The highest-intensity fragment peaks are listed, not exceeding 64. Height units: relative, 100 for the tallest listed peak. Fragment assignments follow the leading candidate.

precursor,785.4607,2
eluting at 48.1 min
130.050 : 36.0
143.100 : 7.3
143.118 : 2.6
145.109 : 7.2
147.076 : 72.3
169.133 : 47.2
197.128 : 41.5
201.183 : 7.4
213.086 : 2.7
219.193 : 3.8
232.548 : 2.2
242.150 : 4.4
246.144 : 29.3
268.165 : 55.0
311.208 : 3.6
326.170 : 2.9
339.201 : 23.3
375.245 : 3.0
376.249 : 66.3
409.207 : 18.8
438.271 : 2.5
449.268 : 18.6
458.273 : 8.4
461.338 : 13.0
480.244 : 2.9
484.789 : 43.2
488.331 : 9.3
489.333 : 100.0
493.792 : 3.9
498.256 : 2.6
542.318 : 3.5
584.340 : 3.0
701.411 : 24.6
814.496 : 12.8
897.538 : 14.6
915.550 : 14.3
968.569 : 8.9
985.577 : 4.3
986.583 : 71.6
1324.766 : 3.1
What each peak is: y1 +Q at 147.076, y2 +V at 246.144, y6 at 584.340, b1 +[+304.2054]-A at 376.249, b2 +I at 489.333, b4 +PD at 701.411, b5 +L at 814.496, b6 +T at 915.550, b7 +A at 986.583, b11 at 1324.766, y1-17 at 130.050, b6-18 at 897.538, b7-18 at 968.569, a2 at 461.338, int PV-28 at 169.133, int PV at 197.128, int PD at 213.086, int VAA at 242.150, int APV at 268.165, int IPD at 326.170, int APVA at 339.201, int PVAAV at 438.271, int PDLTA at 498.256
ID: [+304.2054]-AIPDLTAPVAAVQ
Confidence in the match: confident, 99%
Mass error: -0.8 ppm; Intensity explained: 81%; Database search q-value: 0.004; Precursor neutral mass: 1568.907 Da; Termini: one end was not made by the enzyme

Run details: Proteins were subjected to digestion with trypsin. MS used: Q Exactive.